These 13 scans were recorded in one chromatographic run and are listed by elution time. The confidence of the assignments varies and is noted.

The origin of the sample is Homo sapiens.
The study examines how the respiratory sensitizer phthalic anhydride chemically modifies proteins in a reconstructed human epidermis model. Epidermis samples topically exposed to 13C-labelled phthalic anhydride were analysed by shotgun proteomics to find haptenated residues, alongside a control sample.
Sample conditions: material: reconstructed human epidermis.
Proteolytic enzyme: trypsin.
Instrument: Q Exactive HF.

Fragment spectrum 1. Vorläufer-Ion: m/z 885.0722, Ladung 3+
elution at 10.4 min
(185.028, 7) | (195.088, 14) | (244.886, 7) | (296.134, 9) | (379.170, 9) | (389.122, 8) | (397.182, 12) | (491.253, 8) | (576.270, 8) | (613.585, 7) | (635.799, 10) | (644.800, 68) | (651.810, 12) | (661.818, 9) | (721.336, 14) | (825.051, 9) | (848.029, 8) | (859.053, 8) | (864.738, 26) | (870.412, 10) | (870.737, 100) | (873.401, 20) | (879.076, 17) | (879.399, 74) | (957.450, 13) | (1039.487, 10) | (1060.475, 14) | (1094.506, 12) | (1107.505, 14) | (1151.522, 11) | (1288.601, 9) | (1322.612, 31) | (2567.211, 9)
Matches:
1. HGTTHGQ(deam)TADTTRHGHSGHGQSTQR - uncertain, 60%
2. HGTTHGQTADTTRHGHSGHGQSTQR via the M+1 peak - outside chance, 20%
3. HGTTHGQTGDTTRHAHSGHGQSTQR via the M+1 peak - outside chance, 5%
Interpreted peaks (first sequence): 491.253 is y4 | 870.412 is y8 | 957.450 is y9 | 1094.506 is y10 | 1151.522 is y11 | 576.270 is y11++ | 1288.601 is y12 | 644.800 is y12++ | 1060.475 is y20++ | 195.088 is b2 | 296.134 is b3 | 397.182 is b4 | 635.799 is y12-H2O++ | 379.170 is b4-H2O | 879.076 is prec-H2O+++ | 879.399 is prec-NH3+++

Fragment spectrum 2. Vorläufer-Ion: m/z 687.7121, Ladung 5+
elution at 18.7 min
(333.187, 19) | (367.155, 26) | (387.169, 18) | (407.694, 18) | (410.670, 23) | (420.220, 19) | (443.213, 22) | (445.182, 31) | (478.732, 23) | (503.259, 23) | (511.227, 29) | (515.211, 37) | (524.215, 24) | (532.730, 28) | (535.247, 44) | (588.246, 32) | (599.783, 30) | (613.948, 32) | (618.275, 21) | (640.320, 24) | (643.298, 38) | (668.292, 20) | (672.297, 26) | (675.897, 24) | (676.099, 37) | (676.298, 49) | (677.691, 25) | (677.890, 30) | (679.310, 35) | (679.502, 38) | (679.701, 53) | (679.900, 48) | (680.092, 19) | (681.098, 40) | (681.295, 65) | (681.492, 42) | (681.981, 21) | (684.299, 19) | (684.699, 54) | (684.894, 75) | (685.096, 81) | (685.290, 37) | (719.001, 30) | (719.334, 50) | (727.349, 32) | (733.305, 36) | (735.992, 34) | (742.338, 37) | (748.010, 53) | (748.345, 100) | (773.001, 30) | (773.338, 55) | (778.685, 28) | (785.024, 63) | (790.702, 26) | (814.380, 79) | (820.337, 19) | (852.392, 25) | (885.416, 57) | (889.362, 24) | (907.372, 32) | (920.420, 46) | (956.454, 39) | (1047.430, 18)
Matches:
1. AGHGHSADSSRQSGTRHTQTSSGGQAASSHEQAR via the M+3 peak - outside chance, 35%
2. AGHGHSADSSRQSGTRHTQ(deam)TSSGGQAASSHEQAR via the M+2 peak - outside chance, 30%
3. AGHGHSADSSRQ(deam)SGTRHTQTSSGGQAASSHEQAR via the M+2 peak - outside chance, 25%
Interpreted peaks (first sequence): 503.259 is y4 | 640.320 is y5 | 727.349 is y6 | 814.380 is y7 | 407.694 is y7++ | 885.416 is y8 | 443.213 is y8++ | 956.454 is y9 | 478.732 is y9++ | 599.783 is y12++ | 643.298 is y13++ | 920.420 is y18++ | 613.948 is y18+++ | 618.275 is b7 | 733.305 is b8 | 367.155 is b8++ | 820.337 is b9 | 410.670 is b9++ | 907.372 is b10 | 668.292 is b14++ | 889.362 is b10-H2O | 445.182 is b10-H2O++

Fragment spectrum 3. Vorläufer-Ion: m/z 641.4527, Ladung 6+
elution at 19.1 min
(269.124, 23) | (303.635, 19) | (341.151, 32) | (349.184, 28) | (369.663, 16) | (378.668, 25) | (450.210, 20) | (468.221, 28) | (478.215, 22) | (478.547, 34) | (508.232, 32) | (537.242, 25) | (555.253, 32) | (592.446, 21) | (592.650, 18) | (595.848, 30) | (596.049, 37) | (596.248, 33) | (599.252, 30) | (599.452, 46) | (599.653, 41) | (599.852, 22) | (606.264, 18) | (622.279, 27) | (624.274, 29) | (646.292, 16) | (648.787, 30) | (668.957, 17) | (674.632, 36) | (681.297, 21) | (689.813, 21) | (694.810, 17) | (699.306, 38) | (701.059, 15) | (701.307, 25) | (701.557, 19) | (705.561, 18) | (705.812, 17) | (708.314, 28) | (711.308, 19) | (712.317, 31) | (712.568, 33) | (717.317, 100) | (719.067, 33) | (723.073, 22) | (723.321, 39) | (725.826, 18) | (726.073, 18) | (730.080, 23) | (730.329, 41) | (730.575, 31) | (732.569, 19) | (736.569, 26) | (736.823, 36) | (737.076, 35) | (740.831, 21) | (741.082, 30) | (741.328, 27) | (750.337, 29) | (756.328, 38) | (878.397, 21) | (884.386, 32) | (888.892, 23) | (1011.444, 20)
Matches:
1. HTQTSSGGQAASSHEQ(deam)ARSSAGERHGSHHQQSADSSR via the M+1 peak - uncertain, 45%
2. HTQTSSGGQAASSHEQARSSAGERHGSHHQQSADSSR via the M+2 peak - uncertain, 40%
3. HTQTSSGGQAASSHEQARSSAGERHGSHHQ(deam)QSADSSR via the M+1 peak - outside chance, 5%
Interpreted peaks (first sequence): 349.184 is y3 | 622.279 is y6 | 750.337 is y7 | 878.397 is y8 | 508.232 is y9++ | 648.787 is y12++ | 717.317 is y13++ | 478.547 is y13+++ | 468.221 is b4 | 555.253 is b5 | 699.306 is b7 | 756.328 is b8 | 378.668 is b8++ | 884.386 is b9 | 478.215 is b10++ | 708.314 is y13-H2O++ | 450.210 is b4-H2O | 537.242 is b5-H2O | 269.124 is b5-H2O++ | 624.274 is b6-H2O | 681.297 is b7-H2O | 341.151 is b7-H2O++ | 369.663 is b8-H2O++

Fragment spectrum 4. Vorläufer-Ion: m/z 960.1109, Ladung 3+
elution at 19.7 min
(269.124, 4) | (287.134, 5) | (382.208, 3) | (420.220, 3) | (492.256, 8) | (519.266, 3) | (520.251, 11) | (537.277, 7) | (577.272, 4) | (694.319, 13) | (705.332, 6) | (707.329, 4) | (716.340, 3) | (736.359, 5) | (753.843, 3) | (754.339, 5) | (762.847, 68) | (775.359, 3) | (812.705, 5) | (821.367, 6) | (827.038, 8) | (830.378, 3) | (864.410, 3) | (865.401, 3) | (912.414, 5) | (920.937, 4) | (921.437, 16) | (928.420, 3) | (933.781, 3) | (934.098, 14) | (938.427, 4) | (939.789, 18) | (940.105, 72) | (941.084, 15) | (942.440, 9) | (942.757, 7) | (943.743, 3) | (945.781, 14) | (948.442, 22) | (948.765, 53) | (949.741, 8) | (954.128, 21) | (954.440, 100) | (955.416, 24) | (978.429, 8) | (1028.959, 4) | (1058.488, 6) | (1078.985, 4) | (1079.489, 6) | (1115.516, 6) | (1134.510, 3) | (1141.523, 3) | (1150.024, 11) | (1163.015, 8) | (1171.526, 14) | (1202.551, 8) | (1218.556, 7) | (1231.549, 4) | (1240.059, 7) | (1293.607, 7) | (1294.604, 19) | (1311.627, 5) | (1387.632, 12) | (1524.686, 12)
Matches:
1. QGTIHGQTGDTTR(cit)HGQSGHGQSTQTGSR - probable, 90%
Interpreted peaks: 420.220 is y4 | 736.359 is y7 | 864.410 is y8 | 921.437 is y9 | 1058.488 is y10 | 1115.516 is y11 | 1202.551 is y12 | 1387.632 is y14 | 694.319 is y14++ | 1524.686 is y15 | 762.847 is y15++ | 942.440 is y18++ | 1078.985 is y21++ | 1171.526 is y23++ | 1240.059 is y24++ | 287.134 is b3 | 537.277 is b5 | 753.843 is y15-H2O++ | 754.339 is y15-NH3++ | 1134.510 is y22-NH3++ | 1163.015 is y23-NH3++ | 1231.549 is y24-NH3++ | 269.124 is b3-H2O | 382.208 is b4-H2O | 519.266 is b5-H2O | 520.251 is b5-NH3 | 577.272 is b6-NH3 | 705.332 is b7-NH3 | 978.429 is b10-NH3 | 830.378 is b16-NH3++ | 954.440 is prec-NH3+++ | 1079.489 is y21++ M+1

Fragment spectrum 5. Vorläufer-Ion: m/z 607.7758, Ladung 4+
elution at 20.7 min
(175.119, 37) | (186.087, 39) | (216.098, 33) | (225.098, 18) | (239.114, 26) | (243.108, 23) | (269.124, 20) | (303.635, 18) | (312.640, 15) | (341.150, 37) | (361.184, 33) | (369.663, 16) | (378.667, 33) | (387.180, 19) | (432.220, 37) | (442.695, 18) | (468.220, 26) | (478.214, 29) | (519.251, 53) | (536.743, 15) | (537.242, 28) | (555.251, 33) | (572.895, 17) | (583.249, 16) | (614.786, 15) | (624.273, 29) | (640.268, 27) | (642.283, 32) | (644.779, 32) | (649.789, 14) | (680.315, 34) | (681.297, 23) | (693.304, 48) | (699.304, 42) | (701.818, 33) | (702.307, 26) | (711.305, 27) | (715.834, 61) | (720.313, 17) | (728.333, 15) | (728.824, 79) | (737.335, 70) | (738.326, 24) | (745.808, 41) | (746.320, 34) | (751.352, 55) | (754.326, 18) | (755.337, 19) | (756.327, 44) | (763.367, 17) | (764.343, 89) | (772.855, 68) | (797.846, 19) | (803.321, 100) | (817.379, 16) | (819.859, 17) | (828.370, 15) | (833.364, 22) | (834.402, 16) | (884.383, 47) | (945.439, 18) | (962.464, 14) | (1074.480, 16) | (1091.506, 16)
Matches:
1. HTQTSSGGQAASSHEQAR(cit)SSAGER - probable, 90%
Interpreted peaks: 175.119 is y1 | 361.184 is y3 | 432.220 is y4 | 519.251 is y5 | 763.367 is y7 | 834.402 is y8 | 962.464 is y9 | 1091.506 is y10 | 614.786 is y11++ | 701.818 is y13++ | 737.335 is y14++ | 772.855 is y15++ | 764.343 is y23+++ | 239.114 is b2 | 468.220 is b4 | 555.251 is b5 | 642.283 is b6 | 699.304 is b7 | 756.327 is b8 | 378.667 is b8++ | 884.383 is b9 | 442.695 is b9++ | 478.214 is b10++ | 797.846 is b16++ | 833.364 is b17++ | 817.379 is y8-NH3 | 945.439 is y9-NH3 | 1074.480 is y10-NH3 | 649.789 is y12-NH3++ | 693.304 is y13-NH3++ | 728.333 is y14-H2O++ | 728.824 is y14-NH3++ | 828.370 is y16-NH3++ | 537.242 is b5-H2O | 269.124 is b5-H2O++ | 624.273 is b6-H2O | 312.640 is b6-H2O++ | 681.297 is b7-H2O | 341.150 is b7-H2O++ | 369.663 is b8-H2O++ | 186.087 is internal GQ | 216.098 is internal SAG | 225.098 is internal SH | 243.108 is internal GGQ

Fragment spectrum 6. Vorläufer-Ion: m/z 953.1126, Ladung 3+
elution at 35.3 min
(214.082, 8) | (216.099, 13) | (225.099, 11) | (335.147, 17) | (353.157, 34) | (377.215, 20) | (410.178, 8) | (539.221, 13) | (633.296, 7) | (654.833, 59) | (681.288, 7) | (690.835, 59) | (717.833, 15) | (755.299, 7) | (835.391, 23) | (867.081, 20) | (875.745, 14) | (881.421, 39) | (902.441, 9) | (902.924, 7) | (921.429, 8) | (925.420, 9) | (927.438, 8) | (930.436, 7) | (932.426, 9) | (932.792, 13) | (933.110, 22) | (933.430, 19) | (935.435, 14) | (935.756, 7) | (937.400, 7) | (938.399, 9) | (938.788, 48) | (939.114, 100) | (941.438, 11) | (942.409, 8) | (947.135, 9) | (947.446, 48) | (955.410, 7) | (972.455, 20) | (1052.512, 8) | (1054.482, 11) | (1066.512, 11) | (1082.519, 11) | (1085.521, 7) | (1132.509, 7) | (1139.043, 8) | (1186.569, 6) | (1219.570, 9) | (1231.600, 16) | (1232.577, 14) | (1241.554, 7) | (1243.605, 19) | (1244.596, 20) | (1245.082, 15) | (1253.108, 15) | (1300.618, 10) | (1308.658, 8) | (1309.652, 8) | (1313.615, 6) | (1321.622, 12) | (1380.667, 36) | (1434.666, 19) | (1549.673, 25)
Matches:
1. SQHGESESIVHER(cit)HGTIHGQTGDTTR - probable, 90%
Interpreted peaks: 377.215 is y3 | 835.391 is y8 | 972.455 is y9 | 1243.605 is y12 | 1380.667 is y13 | 690.835 is y13++ | 1321.622 is y24++ | 881.421 is y24+++ | 216.099 is b2 | 353.157 is b3 | 410.178 is b4 | 539.221 is b5 | 755.299 is b7 | 955.410 is b9 | 1054.482 is b10 | 335.147 is b3-H2O | 937.400 is b9-H2O | 947.446 is prec-NH3+++

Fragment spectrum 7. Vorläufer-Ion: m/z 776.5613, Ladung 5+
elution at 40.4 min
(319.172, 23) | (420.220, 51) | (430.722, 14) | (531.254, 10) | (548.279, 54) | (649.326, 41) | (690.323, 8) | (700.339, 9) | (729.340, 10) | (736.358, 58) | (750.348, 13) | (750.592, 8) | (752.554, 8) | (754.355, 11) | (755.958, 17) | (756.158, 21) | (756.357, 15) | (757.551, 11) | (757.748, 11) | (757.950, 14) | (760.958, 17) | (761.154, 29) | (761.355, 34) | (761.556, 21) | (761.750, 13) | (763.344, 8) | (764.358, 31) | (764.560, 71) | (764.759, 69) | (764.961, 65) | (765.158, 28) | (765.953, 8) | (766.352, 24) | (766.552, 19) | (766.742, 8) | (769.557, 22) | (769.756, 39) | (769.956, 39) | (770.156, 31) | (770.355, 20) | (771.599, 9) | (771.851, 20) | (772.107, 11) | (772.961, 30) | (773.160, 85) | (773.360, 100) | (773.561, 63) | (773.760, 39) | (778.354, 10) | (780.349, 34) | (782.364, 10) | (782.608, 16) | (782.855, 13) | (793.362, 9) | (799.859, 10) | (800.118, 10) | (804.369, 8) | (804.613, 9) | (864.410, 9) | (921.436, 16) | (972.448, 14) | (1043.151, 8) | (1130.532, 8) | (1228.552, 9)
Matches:
1. QPGSTVHGRLETTHGQTGDTTRHGHSGYGQSTQTGSR via the M+2 peak - outside chance, 35%
2. QPGSTVHGRLETTHGQ(deam)TGDTTRHGHSGYGQSTQTGSR via the M+1 peak - outside chance, 30%
3. Q(deam)PGSTVHGRLETTHGQTGDTTRHGHSGYGQSTQTGSR via the M+1 peak - outside chance, 25%
Interpreted peaks (first sequence): 319.172 is y3 | 420.220 is y4 | 548.279 is y5 | 649.326 is y6 | 736.358 is y7 | 864.410 is y8 | 921.436 is y9 | 1228.552 is y12 | 780.349 is y15++ | 531.254 is y5-NH3 | 690.323 is b7-NH3

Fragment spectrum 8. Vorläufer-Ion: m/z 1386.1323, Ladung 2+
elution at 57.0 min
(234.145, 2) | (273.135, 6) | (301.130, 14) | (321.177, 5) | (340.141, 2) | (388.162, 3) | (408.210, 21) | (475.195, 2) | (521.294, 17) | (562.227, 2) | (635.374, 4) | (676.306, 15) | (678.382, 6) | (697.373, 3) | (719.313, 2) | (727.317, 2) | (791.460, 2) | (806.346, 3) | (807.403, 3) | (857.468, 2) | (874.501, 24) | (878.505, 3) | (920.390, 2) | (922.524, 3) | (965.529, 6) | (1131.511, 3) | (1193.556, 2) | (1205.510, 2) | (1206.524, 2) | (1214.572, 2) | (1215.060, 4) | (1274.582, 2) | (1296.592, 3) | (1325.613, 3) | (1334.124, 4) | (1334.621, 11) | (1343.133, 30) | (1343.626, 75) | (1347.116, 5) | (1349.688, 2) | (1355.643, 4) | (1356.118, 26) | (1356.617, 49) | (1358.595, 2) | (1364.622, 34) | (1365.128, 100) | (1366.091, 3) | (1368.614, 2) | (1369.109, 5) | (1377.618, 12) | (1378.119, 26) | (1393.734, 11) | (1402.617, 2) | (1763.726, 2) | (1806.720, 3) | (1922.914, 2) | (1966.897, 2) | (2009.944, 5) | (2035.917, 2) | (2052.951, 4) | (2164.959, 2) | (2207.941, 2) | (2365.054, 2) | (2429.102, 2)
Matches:
1. HYSSSRSGGGGGGGGC(cam)GGGGGVSSLRISSSK via the M+2 peak - probable, 90%
Interpreted peaks: 234.145 is y2 | 321.177 is y3 | 408.210 is y4 | 521.294 is y5 | 301.130 is b2 | 388.162 is b3 | 475.195 is b4 | 562.227 is b5 | 273.135 is a2

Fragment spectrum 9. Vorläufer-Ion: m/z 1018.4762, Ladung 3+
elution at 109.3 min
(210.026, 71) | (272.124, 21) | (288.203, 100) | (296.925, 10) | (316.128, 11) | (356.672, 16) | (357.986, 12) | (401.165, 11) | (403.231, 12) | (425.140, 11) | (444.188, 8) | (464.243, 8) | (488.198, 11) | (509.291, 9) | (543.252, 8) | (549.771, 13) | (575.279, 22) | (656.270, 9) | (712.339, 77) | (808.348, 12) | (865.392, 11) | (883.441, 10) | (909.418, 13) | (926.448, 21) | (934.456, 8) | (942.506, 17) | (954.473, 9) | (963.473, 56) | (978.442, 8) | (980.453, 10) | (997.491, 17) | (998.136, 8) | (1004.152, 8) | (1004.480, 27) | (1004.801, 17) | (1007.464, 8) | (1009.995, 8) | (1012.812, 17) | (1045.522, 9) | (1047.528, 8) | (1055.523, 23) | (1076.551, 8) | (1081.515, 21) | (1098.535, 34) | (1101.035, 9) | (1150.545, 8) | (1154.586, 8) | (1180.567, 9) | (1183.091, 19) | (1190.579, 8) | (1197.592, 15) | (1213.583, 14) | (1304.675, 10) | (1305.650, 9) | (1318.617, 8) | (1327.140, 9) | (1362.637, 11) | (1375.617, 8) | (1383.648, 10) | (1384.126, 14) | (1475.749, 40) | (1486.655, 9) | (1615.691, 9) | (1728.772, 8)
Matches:
1. AEAESWYQTKYEELQVTAGR(cit)HGDDLR - probable, 90%
Interpreted peaks: 288.203 is y2 | 403.231 is y3 | 575.279 is y5 | 712.339 is y6 | 356.672 is y6++ | 926.448 is y8 | 997.491 is y9 | 1098.535 is y10 | 549.771 is y10++ | 1197.592 is y11 | 1190.579 is y20++ | 1327.140 is y22++ | 272.124 is b3 | 401.165 is b4 | 488.198 is b5 | 1486.655 is b12 | 1615.691 is b13 | 808.348 is b13++ | 1728.772 is b14 | 978.442 is b16++ | 909.418 is y8-NH3 | 980.453 is y9-NH3 | 1081.515 is y10-NH3 | 1180.567 is y11-NH3 | 1318.617 is y22-NH3++ | 656.270 is b6-H2O | 1012.812 is prec-NH3+++ | 425.140 is internal HGDD

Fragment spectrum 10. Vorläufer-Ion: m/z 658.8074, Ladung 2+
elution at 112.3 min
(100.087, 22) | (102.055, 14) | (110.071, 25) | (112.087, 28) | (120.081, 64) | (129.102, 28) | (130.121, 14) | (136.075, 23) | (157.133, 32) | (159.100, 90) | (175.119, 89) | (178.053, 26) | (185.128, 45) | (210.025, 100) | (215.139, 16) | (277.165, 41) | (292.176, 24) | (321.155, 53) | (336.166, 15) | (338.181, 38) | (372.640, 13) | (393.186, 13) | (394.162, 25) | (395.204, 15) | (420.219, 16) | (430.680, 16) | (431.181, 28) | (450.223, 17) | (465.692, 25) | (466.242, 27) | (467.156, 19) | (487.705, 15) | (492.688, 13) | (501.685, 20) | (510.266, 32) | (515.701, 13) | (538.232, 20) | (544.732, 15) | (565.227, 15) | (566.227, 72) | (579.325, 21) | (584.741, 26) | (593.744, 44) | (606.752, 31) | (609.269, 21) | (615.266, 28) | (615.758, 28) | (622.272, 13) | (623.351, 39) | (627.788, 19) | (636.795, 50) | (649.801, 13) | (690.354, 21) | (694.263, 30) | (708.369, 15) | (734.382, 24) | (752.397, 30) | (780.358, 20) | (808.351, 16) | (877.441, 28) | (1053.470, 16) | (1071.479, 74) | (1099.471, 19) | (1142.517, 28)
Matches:
1. LALDVEIATYR plus an iron(III) ion in place of three protons (+52.911 Da), site not determined - probable, 90%
Interpreted peaks: 175.119 is y1 | 338.181 is y2 | 510.266 is y4 | 623.351 is y5 | 752.397 is y6 | 185.128 is b2 | 565.227 is b5 | 694.263 is b6 | 321.155 is y2-NH3 | 734.382 is y6-H2O | 501.685 is y8-NH3++ | 593.744 is y10-NH3++ | 157.133 is a2 | 649.801 is prec-H2O++ | 102.055 is E immonium | 112.087 is R-NH3 immonium | 136.075 is Y immonium

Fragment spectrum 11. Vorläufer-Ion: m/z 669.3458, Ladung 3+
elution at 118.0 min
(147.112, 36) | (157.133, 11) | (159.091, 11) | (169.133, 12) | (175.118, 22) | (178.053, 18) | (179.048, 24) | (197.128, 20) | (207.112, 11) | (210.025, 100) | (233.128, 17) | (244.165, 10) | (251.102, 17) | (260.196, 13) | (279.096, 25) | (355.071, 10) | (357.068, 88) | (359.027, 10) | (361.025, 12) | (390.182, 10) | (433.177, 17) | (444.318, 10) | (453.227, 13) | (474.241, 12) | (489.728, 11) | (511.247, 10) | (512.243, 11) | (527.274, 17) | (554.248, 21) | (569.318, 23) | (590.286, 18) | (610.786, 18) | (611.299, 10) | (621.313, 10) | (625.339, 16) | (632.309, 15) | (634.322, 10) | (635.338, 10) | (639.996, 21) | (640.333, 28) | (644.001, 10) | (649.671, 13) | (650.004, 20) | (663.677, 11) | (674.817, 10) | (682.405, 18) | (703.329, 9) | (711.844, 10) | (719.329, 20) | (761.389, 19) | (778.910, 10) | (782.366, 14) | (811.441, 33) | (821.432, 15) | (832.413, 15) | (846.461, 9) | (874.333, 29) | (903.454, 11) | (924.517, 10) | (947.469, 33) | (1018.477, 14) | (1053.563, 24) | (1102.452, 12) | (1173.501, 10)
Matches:
1. RNVQALEIELQSQLALK with an iron(III) ion in place of three protons (+52.911 Da); the site is not settled - uncertain, 40%
Interpreted peaks: 147.112 is y1 | 260.196 is y2 | 444.318 is y4 | 569.318 is b5 | 682.405 is b6 | 811.441 is b7 | 924.517 is b8

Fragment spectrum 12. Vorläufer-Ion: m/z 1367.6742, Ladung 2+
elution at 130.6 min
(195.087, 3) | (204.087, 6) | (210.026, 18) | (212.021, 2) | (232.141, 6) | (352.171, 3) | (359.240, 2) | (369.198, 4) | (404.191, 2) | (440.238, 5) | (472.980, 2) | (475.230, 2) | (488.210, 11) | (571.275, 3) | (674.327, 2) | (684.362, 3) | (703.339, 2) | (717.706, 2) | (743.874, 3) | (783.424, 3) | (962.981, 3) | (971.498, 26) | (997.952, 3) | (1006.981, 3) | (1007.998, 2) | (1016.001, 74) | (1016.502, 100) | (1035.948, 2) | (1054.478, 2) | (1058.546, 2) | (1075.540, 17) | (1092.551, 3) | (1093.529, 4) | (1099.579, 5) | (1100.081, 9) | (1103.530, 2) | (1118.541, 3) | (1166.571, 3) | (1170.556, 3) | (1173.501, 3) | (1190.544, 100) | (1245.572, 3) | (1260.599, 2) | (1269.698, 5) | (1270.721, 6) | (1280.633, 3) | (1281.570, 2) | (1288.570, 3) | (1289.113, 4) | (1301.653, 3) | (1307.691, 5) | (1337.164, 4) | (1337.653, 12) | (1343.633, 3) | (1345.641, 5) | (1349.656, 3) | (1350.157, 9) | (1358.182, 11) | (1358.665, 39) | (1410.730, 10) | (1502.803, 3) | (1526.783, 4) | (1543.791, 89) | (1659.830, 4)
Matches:
1. FQQAIDSREDPVSC(cam)AFVVLMAHGR via the M+1 peak - probable, 90%
Interpreted peaks: 232.141 is y2 | 369.198 is y3 | 440.238 is y4 | 571.275 is y5 | 684.362 is y6 | 783.424 is y7 | 674.327 is y12++ | 1543.791 is y14 | 1016.001 is y18++ | 404.191 is b3 | 475.230 is b4 | 703.339 is b6 | 1190.544 is b10 | 352.171 is y3-NH3 | 1526.783 is y14-NH3 | 1006.981 is y18-H2O++ | 1173.501 is b10-NH3 | 1016.502 is b18-H2O++ | 1358.182 is prec-H2O++ | 1358.665 is prec-NH3++ | 195.087 is internal HG | 488.210 is internal DSRE

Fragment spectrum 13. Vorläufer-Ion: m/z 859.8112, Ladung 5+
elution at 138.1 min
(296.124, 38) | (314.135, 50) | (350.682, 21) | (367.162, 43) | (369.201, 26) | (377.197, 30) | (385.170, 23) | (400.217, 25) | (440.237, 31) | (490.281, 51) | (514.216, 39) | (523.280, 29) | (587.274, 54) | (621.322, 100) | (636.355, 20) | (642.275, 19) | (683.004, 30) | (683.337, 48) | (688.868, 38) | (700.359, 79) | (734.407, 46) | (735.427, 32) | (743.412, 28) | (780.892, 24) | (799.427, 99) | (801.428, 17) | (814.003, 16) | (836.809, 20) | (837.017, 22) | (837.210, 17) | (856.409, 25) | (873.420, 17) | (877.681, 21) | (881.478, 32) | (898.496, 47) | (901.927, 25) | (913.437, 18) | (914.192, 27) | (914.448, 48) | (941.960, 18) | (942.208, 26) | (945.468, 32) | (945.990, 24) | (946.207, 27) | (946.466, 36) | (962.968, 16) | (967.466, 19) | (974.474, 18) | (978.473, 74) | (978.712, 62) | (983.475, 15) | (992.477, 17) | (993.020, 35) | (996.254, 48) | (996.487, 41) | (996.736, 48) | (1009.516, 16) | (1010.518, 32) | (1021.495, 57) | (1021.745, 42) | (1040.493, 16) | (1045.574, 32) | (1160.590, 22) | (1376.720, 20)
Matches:
1. DPTAEQFQEELEKFQQAIDSREDPVSC(cam)AFVVLM(ox)AHGR via the M+1 peak - probable, 85%
Interpreted peaks: 369.201 is y3 | 440.237 is y4 | 587.274 is y5 | 700.359 is y6 | 350.682 is y6++ | 799.427 is y7 | 400.217 is y7++ | 898.496 is y8 | 1045.574 is y9 | 523.280 is y9++ | 683.004 is y18+++ | 314.135 is b3 | 385.170 is b4 | 514.216 is b5 | 642.275 is b6 | 636.355 is y6-CH4SO | 683.337 is y6-NH3 | 735.427 is y7-CH4SO | 881.478 is y8-NH3 | 296.124 is b3-H2O | 367.162 is b4-H2O | 901.927 is b15-H2O++